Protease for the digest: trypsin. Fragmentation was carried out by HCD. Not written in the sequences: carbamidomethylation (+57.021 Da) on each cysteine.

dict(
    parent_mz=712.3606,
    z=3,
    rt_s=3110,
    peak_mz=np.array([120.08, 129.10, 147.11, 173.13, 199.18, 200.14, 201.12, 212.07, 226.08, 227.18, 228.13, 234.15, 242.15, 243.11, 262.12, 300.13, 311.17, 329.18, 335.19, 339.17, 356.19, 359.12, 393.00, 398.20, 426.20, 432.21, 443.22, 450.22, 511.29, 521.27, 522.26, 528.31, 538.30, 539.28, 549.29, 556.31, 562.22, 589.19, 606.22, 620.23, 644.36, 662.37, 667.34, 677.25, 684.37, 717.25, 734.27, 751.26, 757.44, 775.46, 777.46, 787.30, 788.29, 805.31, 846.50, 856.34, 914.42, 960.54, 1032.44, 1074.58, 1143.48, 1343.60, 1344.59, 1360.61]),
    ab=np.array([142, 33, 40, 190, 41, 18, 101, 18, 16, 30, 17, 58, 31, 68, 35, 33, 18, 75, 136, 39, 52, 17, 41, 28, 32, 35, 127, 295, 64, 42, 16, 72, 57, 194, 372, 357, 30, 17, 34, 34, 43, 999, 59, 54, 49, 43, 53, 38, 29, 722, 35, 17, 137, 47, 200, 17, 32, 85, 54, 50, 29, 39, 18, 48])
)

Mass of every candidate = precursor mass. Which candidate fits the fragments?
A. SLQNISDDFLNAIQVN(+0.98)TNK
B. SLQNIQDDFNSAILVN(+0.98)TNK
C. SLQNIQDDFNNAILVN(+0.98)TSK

Option C. Compare the matched b and y ions: 5 for A, 9 for B and 17 for C.

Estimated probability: 99%
Fragment annotation: 662.37 y6 | 775.46 y7 | 549.29 y5 | 556.31 b5 | 450.22 y4 | 846.50 y8 | 539.28 b5-NH3 | 173.13 a2 | 120.08 immonium F | 335.19 y3 | 443.22 b4 | 201.12 b2 | 960.54 y9 | 329.18 b3 | 528.31 a5 | 243.11 int(QN) | 667.34 b6-NH3 | 234.15 y2 | 538.30 b5-H2O | 356.19 int(LQN) | 1074.58 y10 | 684.37 b6 | 1360.61 b12 | 644.36 y6-H2O | 199.18 int(IL-CO) | 147.11 y1 | 1343.60 b12-NH3 | 432.21 y4-H2O | 262.12 int(FN) | 129.10 y1-H2O | 300.13 int(NNA) | 914.42 b8 | 426.20 b4-NH3 | 242.15 int(LQ) | 227.18 int(IL) | 757.44 y7-H2O | 200.14 int(NI-CO) | 311.17 b3-H2O | 228.13 int(NI) | 359.12 int(QDD)